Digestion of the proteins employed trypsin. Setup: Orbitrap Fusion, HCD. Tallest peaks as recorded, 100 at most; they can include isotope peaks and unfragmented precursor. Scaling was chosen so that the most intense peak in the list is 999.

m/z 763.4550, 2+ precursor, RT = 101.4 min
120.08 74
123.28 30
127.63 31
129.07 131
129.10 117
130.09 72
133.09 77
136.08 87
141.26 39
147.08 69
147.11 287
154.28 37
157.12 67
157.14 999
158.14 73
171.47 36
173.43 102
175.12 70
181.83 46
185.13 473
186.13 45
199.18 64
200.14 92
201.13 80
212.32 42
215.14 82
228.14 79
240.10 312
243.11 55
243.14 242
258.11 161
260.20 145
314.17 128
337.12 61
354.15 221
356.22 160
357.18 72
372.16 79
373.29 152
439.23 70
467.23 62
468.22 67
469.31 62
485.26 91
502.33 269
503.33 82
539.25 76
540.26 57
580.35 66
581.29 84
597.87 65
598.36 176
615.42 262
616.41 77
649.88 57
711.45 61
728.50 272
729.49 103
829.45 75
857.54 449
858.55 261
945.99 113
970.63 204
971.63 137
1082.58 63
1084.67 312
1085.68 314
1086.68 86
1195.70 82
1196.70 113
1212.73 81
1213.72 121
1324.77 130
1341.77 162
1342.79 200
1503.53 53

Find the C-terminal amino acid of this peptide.
Lysine, i.e. K.

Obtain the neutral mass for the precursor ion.
By the relation M = (m/z − 1.00728) × 2, M is 1524.895 Da.

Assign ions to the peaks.
y1-18 at 129.10, y1-17 at 130.09, y1 at 147.11, a2 at 157.14, a2 iso1 at 158.14, b2 at 185.13, b2 iso1 at 186.13, int(NL-28) at 200.14, int(IE-28) at 215.14, int(NL) at 228.14, int(EQ-18) at 240.10, int(QN) at 243.11, int(IE) at 243.14, int(EQ) at 258.11, y2 at 260.20, b3 at 314.17, int(EQN-18) at 354.15, int(LEL) at 356.22, int(NLE) at 357.18, int(EQN) at 372.16, y3 at 373.29, int(LELL) at 469.31, y4 at 502.33, y4 iso1 at 503.33, b5-17 at 539.25, b5-17 iso1 at 540.26, y10-18^2 at 597.87, y10-17^2 at 598.36, y5 at 615.42, y6 at 728.50, y7 at 857.54, y7 iso1 at 858.55, y8 at 970.63, y8 iso1 at 971.63, y9 at 1084.67, y9 iso1 at 1085.68, y9 iso2 at 1086.68, y10-17 at 1195.70, y10-17 iso1 at 1196.70, y10 at 1212.73, y10 iso1 at 1213.72, y11 at 1341.77, y11 iso1 at 1342.79

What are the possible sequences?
{"AIEQNLELLELIK": "99%"}

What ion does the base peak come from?
Ion a2 is the peak at m/z 157.14: the first 2 residues (AI), charge 1+, minus CO.

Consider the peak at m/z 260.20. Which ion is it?
m/z 260.20 is identified as y2, representing the last 2 residues (IK), charge 1+.

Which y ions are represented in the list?
y1, y2, y3, y4, y5, y6, y7, y8, y9, y10 and y11.

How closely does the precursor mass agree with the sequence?
The calculated m/z comes out at 763.4454, for an error of +12.5 ppm.